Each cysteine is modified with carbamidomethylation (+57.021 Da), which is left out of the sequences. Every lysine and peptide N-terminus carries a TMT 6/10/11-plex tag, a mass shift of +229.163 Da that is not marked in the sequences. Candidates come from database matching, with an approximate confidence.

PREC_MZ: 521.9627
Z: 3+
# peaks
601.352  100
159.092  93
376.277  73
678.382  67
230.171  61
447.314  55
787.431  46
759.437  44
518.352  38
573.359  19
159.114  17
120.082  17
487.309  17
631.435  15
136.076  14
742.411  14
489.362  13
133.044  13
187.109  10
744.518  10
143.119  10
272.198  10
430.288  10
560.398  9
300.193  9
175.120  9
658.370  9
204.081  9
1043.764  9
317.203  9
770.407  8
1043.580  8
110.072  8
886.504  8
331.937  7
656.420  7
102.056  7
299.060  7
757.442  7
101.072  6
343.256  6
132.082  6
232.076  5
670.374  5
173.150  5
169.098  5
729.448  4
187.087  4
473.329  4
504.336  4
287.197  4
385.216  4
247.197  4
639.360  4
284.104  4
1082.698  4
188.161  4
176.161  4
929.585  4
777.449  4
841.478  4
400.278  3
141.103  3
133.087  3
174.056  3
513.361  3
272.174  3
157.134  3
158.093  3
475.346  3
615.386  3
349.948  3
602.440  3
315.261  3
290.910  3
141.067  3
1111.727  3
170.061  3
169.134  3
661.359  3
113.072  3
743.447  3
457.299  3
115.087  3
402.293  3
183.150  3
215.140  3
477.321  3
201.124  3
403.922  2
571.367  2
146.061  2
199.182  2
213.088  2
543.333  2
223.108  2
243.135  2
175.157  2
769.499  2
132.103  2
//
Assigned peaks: b4 = 601.352 | Imm-W = 159.092 | y1 = 376.277 | y4 = 678.382 | whole tag = 230.171 | y2 = 447.314 | b5 = 787.431 | a5 = 759.437 | y3 = 518.352 | a4 = 573.359 | b3 = 487.309 | Imm-C(cam) = 133.044 | b2 = 430.288 | internal CA-28 = 204.081 | b1 = 317.203 | b5-17 = 770.407 | b6 = 886.504 | internal CA = 232.076 | y5 = 777.449 | y4-17 = 661.359 | a2 = 402.293
Putative peptide: SLGNWVCAAK
Confidence: 99%
Modified residues: only the fixed ones; Intensity explained: 62%; Cleavages seen: 9 of 9; Protein: Lysozyme C (LYZ, P00698); Organism: Gallus gallus; Residues whose order the peaks leave open: none

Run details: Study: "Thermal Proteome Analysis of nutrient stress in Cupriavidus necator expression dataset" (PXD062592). The sample originates from Cupriavidus necator H16. Proteolysis: trypsin. The measurements were made on Q Exactive. Peaks come from MaxQuant's processed lists, in which most multiply charged fragments are given as 1+.